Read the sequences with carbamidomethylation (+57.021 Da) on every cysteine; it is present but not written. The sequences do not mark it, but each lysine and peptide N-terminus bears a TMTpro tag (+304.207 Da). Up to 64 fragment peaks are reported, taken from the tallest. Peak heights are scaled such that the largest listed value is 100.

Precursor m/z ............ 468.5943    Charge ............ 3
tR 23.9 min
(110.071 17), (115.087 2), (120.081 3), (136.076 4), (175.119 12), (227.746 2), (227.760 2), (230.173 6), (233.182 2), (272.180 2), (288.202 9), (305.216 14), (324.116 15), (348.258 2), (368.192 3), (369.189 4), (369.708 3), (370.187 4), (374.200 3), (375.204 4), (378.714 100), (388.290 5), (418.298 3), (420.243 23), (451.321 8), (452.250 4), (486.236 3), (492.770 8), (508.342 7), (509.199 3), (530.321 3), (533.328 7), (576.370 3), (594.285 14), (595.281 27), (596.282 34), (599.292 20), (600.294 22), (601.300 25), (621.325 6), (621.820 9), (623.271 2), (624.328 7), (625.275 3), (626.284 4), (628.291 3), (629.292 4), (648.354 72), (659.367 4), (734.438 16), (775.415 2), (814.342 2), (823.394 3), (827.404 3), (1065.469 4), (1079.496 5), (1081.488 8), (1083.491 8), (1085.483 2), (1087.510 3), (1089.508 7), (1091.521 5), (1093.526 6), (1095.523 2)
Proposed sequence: DIDPEGK with a sodium ion in place of a proton (+21.982 Da); the site is not settled 0.90
Organism: Homo sapiens
Explained peaks: 305.216: whole tag | 369.708: y4-H2O 2+ | 378.714: y4 2+ | 420.243: b1 | 451.321: y1 | 492.770: y6 2+ | 508.342: y2 | 533.328: b2 | 648.354: b3 | 659.367: y3

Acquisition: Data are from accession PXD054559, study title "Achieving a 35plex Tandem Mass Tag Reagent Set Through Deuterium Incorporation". The sample comes from Homo sapiens. Experimental condition: material: cells. The digest was prepared with trypsin. MS2 fragmentation method: HCD.